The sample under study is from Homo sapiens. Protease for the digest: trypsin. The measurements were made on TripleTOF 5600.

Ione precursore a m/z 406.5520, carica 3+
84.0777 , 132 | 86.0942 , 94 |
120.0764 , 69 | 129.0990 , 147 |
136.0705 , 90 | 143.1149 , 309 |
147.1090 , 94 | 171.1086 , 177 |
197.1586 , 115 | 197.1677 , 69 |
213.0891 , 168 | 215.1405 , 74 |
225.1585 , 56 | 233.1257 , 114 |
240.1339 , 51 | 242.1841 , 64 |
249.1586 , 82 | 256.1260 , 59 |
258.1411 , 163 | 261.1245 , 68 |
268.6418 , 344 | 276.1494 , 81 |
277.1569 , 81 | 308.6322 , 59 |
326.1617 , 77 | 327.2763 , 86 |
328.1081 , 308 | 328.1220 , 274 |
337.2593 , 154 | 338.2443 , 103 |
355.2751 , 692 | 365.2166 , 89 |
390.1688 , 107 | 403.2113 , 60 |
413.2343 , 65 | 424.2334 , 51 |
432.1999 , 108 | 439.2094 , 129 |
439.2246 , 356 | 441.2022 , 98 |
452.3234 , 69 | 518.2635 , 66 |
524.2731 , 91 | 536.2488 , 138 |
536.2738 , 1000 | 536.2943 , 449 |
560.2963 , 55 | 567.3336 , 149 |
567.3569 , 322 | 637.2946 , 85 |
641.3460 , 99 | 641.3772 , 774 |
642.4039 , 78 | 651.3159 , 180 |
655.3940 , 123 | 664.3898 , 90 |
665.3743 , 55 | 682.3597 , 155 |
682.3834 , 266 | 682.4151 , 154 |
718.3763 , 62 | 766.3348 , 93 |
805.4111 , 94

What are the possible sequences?
1. KLLPDDPYEK | 0.99

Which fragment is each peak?
225.16 b2-17, 242.18 b2, 268.64 y4^2, 326.16 y5^2, 327.28 a3, 337.26 b3-18, 338.24 b3-17, 355.28 b3, 390.17 int PYE, 432.20 y7^2, 439.22 y3, 441.20 int LPDD, 452.32 b4, 518.26 y4-18, 536.27 y4, 567.36 b5, 651.32 y5, 682.38 b6, 766.33 y6

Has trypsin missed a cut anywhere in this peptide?
n = 1; after K1.

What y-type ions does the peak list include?
y3, y4, y5, y6 and y7.